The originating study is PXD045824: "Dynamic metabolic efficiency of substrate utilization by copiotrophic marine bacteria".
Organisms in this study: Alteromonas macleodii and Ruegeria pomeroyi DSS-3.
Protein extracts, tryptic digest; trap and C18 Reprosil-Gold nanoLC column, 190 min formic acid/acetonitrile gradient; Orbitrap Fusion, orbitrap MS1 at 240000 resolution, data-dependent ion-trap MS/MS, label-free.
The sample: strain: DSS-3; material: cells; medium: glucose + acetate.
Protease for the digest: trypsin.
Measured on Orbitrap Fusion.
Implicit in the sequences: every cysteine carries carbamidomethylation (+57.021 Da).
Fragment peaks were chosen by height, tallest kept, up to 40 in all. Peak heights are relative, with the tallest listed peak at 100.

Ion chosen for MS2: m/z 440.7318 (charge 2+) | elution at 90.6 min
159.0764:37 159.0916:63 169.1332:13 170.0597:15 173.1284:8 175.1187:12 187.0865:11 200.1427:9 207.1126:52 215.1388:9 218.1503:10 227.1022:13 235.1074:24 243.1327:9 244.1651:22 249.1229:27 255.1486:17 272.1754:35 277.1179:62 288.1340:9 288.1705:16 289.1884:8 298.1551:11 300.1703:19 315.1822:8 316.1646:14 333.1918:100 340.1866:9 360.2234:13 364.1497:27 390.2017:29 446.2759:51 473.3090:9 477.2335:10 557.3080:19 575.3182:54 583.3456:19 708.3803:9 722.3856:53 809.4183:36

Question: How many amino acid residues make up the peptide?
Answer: Number of residues: 7.

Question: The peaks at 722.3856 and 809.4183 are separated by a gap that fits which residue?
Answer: They sit 87.0327 apart, and that matches serine (S) (residue mass 87.0320).

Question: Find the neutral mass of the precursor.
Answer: With 1.00728 as the proton mass, (m/z − 1.00728) × 2 = 879.449 Da.

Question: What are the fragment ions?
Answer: b2 at 159.08 | Imm-W at 159.09 | int. SF-CO at 207.11 | int. EL-CO at 215.14 | int. SF at 235.11 | int. EL at 243.13 | int. FE-CO at 249.12 | int. LW-CO at 272.18 | int. FE at 277.12 | b3-H2O at 288.13 | int. LW at 300.17 | y2-H2O at 315.18 | y2-NH3 at 316.16 | y2 at 333.19 | int. SFE at 364.15 | int. FEL at 390.20 | y3 at 446.28 | int. SFEL at 477.23 | y4-H2O at 557.31 | y4 at 575.32 | y5 at 722.39 | y6 at 809.42

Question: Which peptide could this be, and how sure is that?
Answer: ASFELWK
Estimated confidence: 0.99
Other possibilities: none